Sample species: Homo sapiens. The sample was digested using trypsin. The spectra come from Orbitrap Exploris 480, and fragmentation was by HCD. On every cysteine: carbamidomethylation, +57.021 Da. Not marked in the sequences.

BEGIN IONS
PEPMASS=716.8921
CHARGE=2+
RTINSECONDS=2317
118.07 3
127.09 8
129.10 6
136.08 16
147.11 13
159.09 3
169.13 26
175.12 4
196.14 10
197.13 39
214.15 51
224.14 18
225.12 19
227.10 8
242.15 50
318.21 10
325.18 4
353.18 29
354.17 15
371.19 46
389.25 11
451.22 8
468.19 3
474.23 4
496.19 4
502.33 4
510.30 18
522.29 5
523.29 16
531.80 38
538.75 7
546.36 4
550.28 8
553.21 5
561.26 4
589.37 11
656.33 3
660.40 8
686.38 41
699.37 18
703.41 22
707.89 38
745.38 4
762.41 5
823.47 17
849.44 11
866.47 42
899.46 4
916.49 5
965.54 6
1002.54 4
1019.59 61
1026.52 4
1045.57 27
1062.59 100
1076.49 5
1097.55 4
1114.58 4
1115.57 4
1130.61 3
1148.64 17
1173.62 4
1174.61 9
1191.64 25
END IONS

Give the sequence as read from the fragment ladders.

With m/z 716.8921 and charge 2+, the precursor has a neutral mass of 1431.770 Da.

The y ladder begins at 19.018 (water plus a proton) and is read from the C-terminus:
y1 147.11: +128.09 = K
y2 318.21: +171.10 = K(+43.01)
y3 389.25: +71.04 = A
y4 502.33: +113.08 = L/I
y5 589.37: +87.04 = S
y6 703.41: +114.04 = N
y7 866.47: +163.06 = Y
y8 965.54: +99.07 = V
y9 1062.59: +97.05 = P
y10 1191.64: +129.05 = E
From: last y ion; to: whole peptide (MH+); difference: 241.14 = perhaps L/I + Q (order unknown)

Here is the b series, read from the N-terminus and starting from a proton (1.007):
b2 242.15: +241.14 = perhaps L/I + Q (order unknown)
b3 371.19: +129.04 = E
b? 1115.57: +744.38 = an unresolved gap
MH+ - H2O - last b ion: 299.20 = an unresolved gap

Partial sequence: [241.14 Da]EPVYNSLAK[Carbamyl]K. Read L as L or I.

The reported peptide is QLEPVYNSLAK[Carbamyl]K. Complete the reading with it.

QL weighs 241.143, for the gap of 241.14.
Whole peptide: calculated 1431.772 Da, measured 1431.770.

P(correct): 90%
Peaks accounted for: 1062.59 is y9 | 214.15 is a2 | 242.15 is b2 | 371.19 is b3 | 866.47 is y7 | 686.38 is y6-17 | 197.13 is internal PV | 707.89 is precursor-18^2 | 531.80 is y9^2 | 353.18 is b3-18 | 1045.57 is y9-17 | 169.13 is internal PV-28 | 1191.64 is y10 | 703.41 is y6 | 225.12 is b2-17 | 224.14 is b2-18 | 523.29 is y9-17^2 | 136.08 is immonium Y | 354.17 is b3-17 | 147.11 is y1 | 589.37 is y5 | 849.44 is y7-17 | 389.25 is y3 | 318.21 is y2 | 1174.61 is y10-17 | 451.22 is b4-17 | 550.28 is b5-17 | 227.10 is internal EP | 129.10 is y1-18 | 965.54 is y8 | 1115.57 is b10 | 1173.62 is y10-18 | 561.26 is internal PVYNS | 1026.52 is b9-18 | 502.33 is y4 | 474.23 is internal PVYN